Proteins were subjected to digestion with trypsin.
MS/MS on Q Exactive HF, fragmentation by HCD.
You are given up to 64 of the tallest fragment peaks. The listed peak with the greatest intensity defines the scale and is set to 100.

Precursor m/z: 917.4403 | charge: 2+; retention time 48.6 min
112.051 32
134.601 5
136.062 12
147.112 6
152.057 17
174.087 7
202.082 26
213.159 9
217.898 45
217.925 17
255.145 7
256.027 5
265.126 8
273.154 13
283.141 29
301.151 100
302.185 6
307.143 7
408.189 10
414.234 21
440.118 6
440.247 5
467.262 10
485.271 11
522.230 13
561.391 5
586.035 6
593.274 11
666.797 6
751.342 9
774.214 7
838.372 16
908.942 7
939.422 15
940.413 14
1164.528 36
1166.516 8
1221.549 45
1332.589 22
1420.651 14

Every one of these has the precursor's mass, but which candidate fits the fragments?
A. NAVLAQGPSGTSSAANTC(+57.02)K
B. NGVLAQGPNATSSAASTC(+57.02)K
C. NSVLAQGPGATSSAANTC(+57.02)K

Option C: NSVLAQGPGATSSAANTC(+57.02)K. The matched b and y ions number 8 for A, 3 for B and 15 for C.

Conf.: very strong, 99%
Peak labels: y1 = 147.112, a2 = 174.087, b2 = 202.082, int(VL) = 213.159, a3 = 273.154, b3-H2O = 283.141, b3 = 301.151, y2 = 307.143, y3 = 408.189, b4 = 414.234, b5-H2O = 467.262, b5 = 485.271, y4 = 522.230, y5 = 593.274, y14-NH3^2+ = 666.797, y7 = 751.342, y8 = 838.372, prec-NH3^2+ = 908.942, y9 = 939.422, y12 = 1164.528, y13 = 1221.549, y14-NH3 = 1332.589, y15 = 1420.651